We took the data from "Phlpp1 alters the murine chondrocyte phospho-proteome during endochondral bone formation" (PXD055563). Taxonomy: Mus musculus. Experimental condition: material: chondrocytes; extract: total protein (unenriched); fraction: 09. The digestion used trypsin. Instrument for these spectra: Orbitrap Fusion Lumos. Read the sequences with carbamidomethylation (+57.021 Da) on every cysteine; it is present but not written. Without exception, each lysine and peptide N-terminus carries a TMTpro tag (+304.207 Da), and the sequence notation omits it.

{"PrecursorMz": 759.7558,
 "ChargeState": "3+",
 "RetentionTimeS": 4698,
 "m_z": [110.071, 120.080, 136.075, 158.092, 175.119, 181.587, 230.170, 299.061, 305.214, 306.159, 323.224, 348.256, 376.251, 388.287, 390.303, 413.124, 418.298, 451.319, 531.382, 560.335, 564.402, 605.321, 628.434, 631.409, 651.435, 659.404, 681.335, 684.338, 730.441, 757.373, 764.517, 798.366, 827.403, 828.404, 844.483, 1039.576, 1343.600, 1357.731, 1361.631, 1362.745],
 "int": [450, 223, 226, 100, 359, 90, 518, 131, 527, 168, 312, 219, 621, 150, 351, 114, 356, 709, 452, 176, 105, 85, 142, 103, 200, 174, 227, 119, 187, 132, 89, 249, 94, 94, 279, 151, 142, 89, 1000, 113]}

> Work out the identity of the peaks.
y1	451.319
b1	376.251
whole tag	305.214
immonium H	110.071
b6	844.483
a1	348.256
y3	651.435
b5	730.441
b3	560.335
b4	659.404
y6	1039.576
b12 2+	757.373
internal HCD	413.124
y2	564.402
a4	631.409
y4	764.517

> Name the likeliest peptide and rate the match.
APSVANIGSHCDLSLK (prob. 99%)

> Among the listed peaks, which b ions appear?
b1, b3, b4, b5, b6 and b12.

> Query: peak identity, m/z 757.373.
m/z 757.373 = b12 2+; the first 12 residues (APSVANIGSHCD), charge 2+.

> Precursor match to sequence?
Computed m/z 759.7554, giving +0.5 ppm error.

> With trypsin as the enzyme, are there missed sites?
No site was missed.